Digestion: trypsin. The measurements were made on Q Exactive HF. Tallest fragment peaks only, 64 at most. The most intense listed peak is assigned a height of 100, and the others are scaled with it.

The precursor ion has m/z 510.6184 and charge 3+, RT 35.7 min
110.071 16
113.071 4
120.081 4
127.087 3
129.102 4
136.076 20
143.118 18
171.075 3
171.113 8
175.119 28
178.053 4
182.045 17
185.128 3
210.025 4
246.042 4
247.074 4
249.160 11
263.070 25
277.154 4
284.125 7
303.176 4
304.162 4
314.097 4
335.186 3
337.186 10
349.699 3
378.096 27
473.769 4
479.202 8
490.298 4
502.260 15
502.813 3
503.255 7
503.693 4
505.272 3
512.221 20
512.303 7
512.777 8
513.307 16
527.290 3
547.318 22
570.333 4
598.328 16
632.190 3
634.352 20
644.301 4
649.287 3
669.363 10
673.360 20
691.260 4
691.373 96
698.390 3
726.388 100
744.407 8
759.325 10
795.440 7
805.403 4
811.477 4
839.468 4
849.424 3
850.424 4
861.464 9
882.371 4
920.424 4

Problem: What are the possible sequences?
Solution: ARGEIAAGIGSGTTIR - confident

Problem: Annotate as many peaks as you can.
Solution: 726.388 -> b8 | 691.373 -> y7 | 175.119 -> y1 | 547.318 -> y5 | 634.352 -> y6 | 673.360 -> y7-H2O | 143.118 -> int(GI-CO) | 598.328 -> b6 | 669.363 -> b7 | 337.186 -> y7-H2O^2 | 861.464 -> y9 | 171.113 -> int(GI) | 811.477 -> a9 | 490.298 -> y4 | 839.468 -> b9 | 570.333 -> a6 | 698.390 -> a8 | 527.290 -> b5 | 335.186 -> b7^2 | 185.128 -> int(IA)